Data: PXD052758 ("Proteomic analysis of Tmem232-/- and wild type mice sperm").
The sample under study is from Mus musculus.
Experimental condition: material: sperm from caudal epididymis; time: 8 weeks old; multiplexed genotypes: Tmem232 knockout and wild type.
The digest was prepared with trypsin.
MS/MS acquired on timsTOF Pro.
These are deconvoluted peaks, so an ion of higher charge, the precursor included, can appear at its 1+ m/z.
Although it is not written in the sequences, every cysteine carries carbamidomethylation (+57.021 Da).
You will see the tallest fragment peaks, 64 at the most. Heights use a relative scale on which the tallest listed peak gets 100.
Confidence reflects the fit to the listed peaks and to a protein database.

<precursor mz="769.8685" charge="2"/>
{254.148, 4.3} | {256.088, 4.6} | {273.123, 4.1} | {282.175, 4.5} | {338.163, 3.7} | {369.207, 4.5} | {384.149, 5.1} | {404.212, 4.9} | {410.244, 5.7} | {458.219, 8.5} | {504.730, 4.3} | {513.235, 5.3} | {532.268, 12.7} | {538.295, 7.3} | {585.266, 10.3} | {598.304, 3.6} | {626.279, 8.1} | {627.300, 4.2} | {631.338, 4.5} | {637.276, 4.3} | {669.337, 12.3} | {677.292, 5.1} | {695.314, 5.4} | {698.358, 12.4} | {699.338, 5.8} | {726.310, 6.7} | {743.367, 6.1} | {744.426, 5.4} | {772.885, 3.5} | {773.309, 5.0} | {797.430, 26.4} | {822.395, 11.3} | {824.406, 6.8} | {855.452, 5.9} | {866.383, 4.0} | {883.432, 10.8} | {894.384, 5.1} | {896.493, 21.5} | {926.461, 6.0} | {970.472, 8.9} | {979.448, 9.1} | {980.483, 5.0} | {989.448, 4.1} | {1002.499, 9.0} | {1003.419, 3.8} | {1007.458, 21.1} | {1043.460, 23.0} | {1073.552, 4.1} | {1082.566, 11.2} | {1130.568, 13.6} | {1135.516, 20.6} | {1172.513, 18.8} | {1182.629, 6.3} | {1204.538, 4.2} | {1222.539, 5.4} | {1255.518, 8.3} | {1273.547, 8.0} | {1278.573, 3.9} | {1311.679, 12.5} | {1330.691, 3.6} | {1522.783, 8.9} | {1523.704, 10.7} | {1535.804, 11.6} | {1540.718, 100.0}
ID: HDLTCVN(-nh3)ALQSGQI, probability 40%
Measured neutral mass: 1537.722 Da
Ion assignments:
ion	m/z
b9	1007.458
b10	1135.516
y5	532.268
b6	726.310
b11	1222.539
b13-H2O++	695.314
b8	894.384
y4	404.212
b11-H2O	1204.538
b9-H2O	989.448
a8	866.383